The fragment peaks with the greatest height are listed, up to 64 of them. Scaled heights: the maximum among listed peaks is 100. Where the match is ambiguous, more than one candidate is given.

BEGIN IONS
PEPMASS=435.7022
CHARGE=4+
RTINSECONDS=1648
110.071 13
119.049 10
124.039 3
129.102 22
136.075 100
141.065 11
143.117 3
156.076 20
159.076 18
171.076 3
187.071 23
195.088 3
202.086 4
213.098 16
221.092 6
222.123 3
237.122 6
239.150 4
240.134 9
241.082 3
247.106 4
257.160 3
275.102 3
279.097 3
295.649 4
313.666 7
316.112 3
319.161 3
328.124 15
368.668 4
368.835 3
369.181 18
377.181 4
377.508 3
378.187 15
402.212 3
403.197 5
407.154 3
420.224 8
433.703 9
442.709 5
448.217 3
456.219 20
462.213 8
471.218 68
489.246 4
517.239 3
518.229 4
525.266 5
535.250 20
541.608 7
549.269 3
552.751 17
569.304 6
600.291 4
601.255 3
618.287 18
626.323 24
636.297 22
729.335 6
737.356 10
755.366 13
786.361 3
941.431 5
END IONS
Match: KQYDTYGEEGLKDGH
Probability: 99%
Modified residues: none | Chemical formula: C75H110N20O28 | Precursor mass error: -0.1 ppm | Matched intensity: 81% | Bonds covered: 13 of 14 | Protein's organism: Homo sapiens | Neutral mass: 1738.780 Da
Interpreted peaks: y1 +H 156.08, y2 +G 213.10, y3 +D 328.12, y4 +K 456.22, y5 +L 569.30, y6 +G 626.32, y6++ 313.67, y7 +E 755.37, y7++ 378.19, y8++ +E 442.71, y9 +G 941.43, y9++ 471.22, y10++ +Y 552.75, y10+++ 368.84, b2 +KQ 257.16, b3 +Y 420.22, b4 +D 535.25, b5 +T 636.30, y2-H2O 195.09, y7-H2O 737.36, y7-H2O++ 369.18, y8-H2O++ 433.70, y9-H2O++ 462.21, b2-H2O 239.15, b2-NH3 240.13, b3-H2O 402.21, b3-NH3 403.20, b4-H2O 517.24, b4-NH3 518.23, b5-H2O 618.29, internal GE-CO 159.08, internal GE 187.07, internal YG 221.09, internal YD 279.10, internal GEE 316.11, internal QYD 407.15, H immonium 110.07, Y immonium 136.08

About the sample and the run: The sample analysed here came from Homo sapiens. The technique used to fragment the peptides was HCD.